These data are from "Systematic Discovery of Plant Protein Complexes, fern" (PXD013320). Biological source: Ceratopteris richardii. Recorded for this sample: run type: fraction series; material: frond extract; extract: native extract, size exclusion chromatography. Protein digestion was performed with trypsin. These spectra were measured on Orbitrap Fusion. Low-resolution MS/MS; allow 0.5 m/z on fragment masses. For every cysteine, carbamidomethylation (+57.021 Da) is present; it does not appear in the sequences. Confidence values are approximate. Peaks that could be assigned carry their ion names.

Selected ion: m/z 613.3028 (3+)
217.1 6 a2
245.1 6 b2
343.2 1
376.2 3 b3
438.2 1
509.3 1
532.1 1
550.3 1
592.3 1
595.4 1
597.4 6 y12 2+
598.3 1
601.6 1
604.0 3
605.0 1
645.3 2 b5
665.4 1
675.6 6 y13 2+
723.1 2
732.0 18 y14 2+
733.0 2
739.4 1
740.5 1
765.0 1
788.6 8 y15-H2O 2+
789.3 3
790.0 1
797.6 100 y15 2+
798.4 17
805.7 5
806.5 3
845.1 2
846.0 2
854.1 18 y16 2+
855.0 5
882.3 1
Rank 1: MLMLRPADGNETAGAYK (confidence 99%)
Chemical formula: C78H128N22O25S2
Calculated mass: 1836.8862 Da
Intensity explained: 73%
Bond coverage: 5 of 16
Measured neutral mass: 1836.887 Da
Termini: one end was not made by the enzyme
Residues the ladder does not order: P6-K17